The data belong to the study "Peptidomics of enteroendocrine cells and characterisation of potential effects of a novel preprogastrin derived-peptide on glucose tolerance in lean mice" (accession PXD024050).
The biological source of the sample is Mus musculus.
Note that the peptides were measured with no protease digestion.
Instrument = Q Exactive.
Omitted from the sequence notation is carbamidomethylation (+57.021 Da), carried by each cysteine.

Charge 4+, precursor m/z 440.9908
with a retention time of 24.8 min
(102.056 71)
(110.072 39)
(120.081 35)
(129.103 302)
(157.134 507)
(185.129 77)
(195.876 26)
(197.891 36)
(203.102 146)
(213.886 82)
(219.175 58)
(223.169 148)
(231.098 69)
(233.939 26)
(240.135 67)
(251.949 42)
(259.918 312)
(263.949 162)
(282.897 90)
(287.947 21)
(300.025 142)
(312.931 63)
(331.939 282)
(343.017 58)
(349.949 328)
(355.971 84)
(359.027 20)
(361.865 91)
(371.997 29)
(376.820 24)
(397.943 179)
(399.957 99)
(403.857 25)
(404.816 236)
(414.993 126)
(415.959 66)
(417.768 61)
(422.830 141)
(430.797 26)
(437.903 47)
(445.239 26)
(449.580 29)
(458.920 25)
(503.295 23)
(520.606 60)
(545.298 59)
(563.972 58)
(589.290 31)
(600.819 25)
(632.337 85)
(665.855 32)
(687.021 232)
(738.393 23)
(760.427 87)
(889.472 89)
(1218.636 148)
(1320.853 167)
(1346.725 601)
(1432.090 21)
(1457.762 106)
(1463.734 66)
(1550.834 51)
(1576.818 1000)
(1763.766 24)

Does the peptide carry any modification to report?
No, nothing to report.

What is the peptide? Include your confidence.
AITEKETVEKERQSI
Match probability: 99%

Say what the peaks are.
y4 at 503.295, y5 at 632.337, y6 at 760.427, y7 at 889.472, y7++ at 445.239, y9++ at 545.298, y10 at 1218.636, y11 at 1346.725, y11+++ at 449.580, y12++ at 738.393, y13 at 1576.818, y14+++ at 563.972, b2 at 185.129, y10-H2O++ at 600.819, y12-H2O at 1457.762, a2 at 157.134, imm(E) at 102.056

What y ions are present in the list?
y4, y5, y6, y7, y9, y10, y11, y12, y13 and y14.

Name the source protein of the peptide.
Secretogranin-3 (Scg3, P47867), residues 83 to 97.